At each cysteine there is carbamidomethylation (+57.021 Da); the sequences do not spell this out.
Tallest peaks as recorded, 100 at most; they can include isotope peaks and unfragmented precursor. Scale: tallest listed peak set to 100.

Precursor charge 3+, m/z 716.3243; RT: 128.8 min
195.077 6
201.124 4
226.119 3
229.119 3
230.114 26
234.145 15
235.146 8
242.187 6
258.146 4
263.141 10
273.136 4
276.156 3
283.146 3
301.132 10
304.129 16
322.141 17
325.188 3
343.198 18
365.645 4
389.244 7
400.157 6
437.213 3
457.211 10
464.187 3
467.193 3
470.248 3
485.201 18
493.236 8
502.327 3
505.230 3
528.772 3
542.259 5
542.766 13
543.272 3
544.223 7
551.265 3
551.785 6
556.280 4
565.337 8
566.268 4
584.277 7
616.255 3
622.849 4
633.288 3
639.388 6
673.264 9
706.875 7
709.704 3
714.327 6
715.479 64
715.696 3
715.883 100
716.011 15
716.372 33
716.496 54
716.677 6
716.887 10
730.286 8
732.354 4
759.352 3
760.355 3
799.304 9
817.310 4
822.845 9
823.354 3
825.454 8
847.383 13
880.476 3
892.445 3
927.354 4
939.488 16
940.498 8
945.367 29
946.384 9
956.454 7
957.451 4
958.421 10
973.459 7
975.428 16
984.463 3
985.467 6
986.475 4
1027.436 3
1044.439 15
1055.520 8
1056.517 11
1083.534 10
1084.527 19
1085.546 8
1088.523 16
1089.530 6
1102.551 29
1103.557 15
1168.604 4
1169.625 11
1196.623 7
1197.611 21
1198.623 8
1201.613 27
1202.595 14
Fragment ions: 258.146 -> y2-H2O; 273.136 -> a2; 276.156 -> y2; 301.132 -> b2; 365.645 -> b6++; 389.244 -> y3; 400.157 -> b7-H2O++; 464.187 -> b8-H2O++; 470.248 -> y8++; 502.327 -> y4; 542.766 -> y9-H2O++; 543.272 -> y9-H2O++ iso1; 544.223 -> b4; 551.785 -> y9++; 639.388 -> y5; 673.264 -> b5; 730.286 -> b6; 799.304 -> b7-H2O; 817.310 -> b7; 822.845 -> b14++; 825.454 -> y7; 927.354 -> b8-H2O; 939.488 -> y8; 940.498 -> y8 iso1; 945.367 -> b8; 1027.436 -> b9-NH3; 1044.439 -> b9; 1084.527 -> y9-H2O; 1085.546 -> y9-NH3; 1102.551 -> y9; 1103.557 -> y9 iso1; 1201.613 -> y10
Leading candidate: HYNEEGSQVYNDAHILEK via the M+1 peak [probable]
Formula: C93H136N26O33; Calculated mass: 2144.9763 Da; Bonds covered: 13 of 17; Source protein: Protein polybromo-1 (PBRM1, Q86U86); Position in protein: 599-616; Species: Homo sapiens; Order not fixed by the main ion series: H1-Y2, N3-E4, D12-A13, E17-K18

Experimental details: The sample is from Homo sapiens. Conditions of this sample: material: cell lysate tryptic digest; method: 1D RP UHPLC-MS/MS, 480 min gradient. Cleavage enzyme: trypsin. The technique used to fragment the peptides was HCD.